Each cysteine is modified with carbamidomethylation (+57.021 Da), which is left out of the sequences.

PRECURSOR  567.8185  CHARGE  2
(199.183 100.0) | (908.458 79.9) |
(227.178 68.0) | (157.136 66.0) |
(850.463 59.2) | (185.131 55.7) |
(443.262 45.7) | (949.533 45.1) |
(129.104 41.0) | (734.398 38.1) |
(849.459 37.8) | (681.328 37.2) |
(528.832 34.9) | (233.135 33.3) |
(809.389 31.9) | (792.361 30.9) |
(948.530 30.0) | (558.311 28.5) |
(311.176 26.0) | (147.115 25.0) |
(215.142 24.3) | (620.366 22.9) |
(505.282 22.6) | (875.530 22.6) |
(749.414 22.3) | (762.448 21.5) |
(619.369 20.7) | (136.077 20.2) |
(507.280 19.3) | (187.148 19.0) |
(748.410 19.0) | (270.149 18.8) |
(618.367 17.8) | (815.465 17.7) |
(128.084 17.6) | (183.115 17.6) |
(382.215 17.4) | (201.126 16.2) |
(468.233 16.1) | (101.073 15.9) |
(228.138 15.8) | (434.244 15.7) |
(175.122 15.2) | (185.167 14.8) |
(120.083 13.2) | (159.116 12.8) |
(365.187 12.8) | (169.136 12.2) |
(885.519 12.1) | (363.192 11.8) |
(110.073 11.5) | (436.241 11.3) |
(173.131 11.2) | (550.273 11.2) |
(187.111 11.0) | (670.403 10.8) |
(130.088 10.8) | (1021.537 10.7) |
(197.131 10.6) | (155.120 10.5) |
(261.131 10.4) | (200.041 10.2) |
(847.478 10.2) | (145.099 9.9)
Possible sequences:
  LLVQNGFSEK: very strong
Monoisotopic mass: 1133.6081 Da
Mass error: +12.7 ppm
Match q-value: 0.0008
Taxon: Carnobacterium maltaromaticum
Neutral mass: 1133.622 Da
Order taken from the database: N5-F7, S8-E9
Annotation:
199.183 a2
908.458 y8
227.178 b2
129.104 y1-H2O
681.328 y6
809.389 y7
792.361 y7-NH3
147.115 y1
101.073 Imm-Q
120.083 Imm-F
363.192 y3
130.088 y1-NH3
1021.537 y9

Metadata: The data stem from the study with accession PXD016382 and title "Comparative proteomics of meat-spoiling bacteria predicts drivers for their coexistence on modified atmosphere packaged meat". Digestion was done with trypsin. Spectra were acquired by HCD fragmentation; the instrument was Q Exactive HF-X.